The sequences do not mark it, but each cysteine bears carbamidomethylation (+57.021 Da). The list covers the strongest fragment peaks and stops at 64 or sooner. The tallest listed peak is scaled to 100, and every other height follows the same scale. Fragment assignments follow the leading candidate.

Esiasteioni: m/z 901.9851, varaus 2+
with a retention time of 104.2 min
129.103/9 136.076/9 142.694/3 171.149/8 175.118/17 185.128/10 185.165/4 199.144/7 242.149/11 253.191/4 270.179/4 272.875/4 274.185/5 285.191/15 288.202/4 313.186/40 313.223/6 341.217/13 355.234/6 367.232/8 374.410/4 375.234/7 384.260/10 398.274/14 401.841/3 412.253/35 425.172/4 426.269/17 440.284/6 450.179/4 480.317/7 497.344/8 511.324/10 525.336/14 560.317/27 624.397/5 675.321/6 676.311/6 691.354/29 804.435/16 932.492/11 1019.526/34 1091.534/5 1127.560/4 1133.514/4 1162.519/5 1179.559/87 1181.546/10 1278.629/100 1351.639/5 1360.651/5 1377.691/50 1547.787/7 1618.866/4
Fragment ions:
ion	m/z
y(1) +R	175.118
y(2) +I	288.202
y(3) +S	375.234
y(5) +GQ	560.317
y(6) +M	691.354
y(7) +I	804.435
y(8) +Q	932.492
y(9) +S	1019.526
y(10) +C	1179.559
y(11) +V	1278.629
y(12) +V	1377.691
y(14) +GL	1547.787
b(2) +IA	185.128
b(4) +AG	313.186
b(5) +L	426.269
b(6) +V	525.336
b(7) +V	624.397
y(10)-NH3	1162.519
y(12)-NH3	1360.651
a(4)	285.191
a(5)	398.274
a(6)	497.344
VV-CO internal	171.149
VV internal	199.144
QI internal	242.149
GLV internal	270.179
AGLV internal	341.217
Likeliest peptide: IAAGLVVCSQIMGQSIR
Match confidence: confident
Modifications: only the fixed ones | Molecular formula: C76H135N23O23S2 | Backbone bonds with an ion: 14 of 16 | Species: Bacillus atrophaeus | Stretches of unproven order: I1-A2, G13-Q14

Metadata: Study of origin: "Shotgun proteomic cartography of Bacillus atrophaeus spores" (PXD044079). Taxonomy: Bacillus atrophaeus ATCC 9372. Sample details: strain: ATCC 9372; material: spores; extract: SDS-PAGE single band, trypsin digest. The digesting enzyme was trypsin. The mass spectrometer was Q Exactive HF.